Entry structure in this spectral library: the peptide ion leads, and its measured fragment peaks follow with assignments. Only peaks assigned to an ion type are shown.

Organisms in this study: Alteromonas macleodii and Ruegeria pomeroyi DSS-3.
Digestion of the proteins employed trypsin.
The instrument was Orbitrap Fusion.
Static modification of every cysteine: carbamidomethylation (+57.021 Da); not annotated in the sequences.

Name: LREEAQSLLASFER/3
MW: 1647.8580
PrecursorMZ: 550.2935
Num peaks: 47
157.133 6 internal-LA-CO
158.092 4 y1-NH3
173.128 9 internal-SL-CO
175.119 26 y1
185.128 5 internal-LA
199.180 11 internal-LL-CO
200.103 5 internal-AQ
201.123 5 internal-SL
207.112 5 internal-SF-CO
227.175 6 internal-LL
235.107 4 internal-SF
253.165 5 b2-NH3
270.192 4 b2
277.118 4 internal-FE
287.135 7 y2-NH3
300.160 3 b5^2
304.160 5 y2
364.188 4 b6^2
398.700 16 b7-H2O^2
399.195 8 b7-NH3^2
407.706 6 b7^2
434.203 6 y3-NH3
451.229 13 y3
455.242 4 b8-H2O^2
500.282 3 a4
521.235 4 y4-NH3
528.277 16 b4
538.261 51 y4
571.316 4 a5
591.288 6 y5-H2O
592.276 4 y5-NH3
599.314 22 b5
609.298 100 y5
699.378 4 a6
704.368 4 y6-H2O
722.381 75 y6
727.372 20 b6
786.409 15 a7
796.393 36 b7-H2O
814.404 46 b7
835.465 8 y7
899.493 19 a8
909.477 3 b8-H2O
910.469 5 b8-NH3
922.497 13 y8
927.487 32 b8
1040.574 3 b9
ID confidence: very strong

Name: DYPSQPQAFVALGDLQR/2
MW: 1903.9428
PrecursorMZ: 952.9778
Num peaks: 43
157.097 3 internal-PS-CO
167.081 6 internal-PS-H2O
175.119 6 y1
185.092 9 internal-PS
185.128 2 internal-AL
226.118 9 internal-QP
251.102 12 a2
279.097 6 b2
295.140 38 internal-PSQ-H2O
297.155 8 internal-PQA
313.150 32 internal-PSQ
376.150 3 b3
416.263 16 y3
444.223 4 internal-PQAF
445.173 2 b4-H2O
531.290 2 y4
538.260 2 internal-PSQPQ
543.290 2 internal-PQAFV
573.231 3 b5-H2O
588.310 14 y5
609.297 2 internal-PSQPQA
614.327 3 internal-PQAFVA
649.350 2 y12-NH3^2
657.862 6 y12^2
658.364 6 y12^2 13C
701.392 8 y6
712.881 5 y13-H2O^2
772.430 21 y7
805.419 3 y15-NH3^2
813.930 5 y15^2
814.434 6 y15^2 13C
871.500 12 y8
1018.565 15 y9
1089.604 12 y10
1200.638 2 y11-NH3
1217.657 5 y11
1297.699 3 y12-NH3
1298.693 3 y12-NH3 13C
1314.714 100 y12
1442.770 2 y13
1443.781 3 y13 13C
1626.842 2 y15
1627.856 2 y15 13C
ID confidence: very strong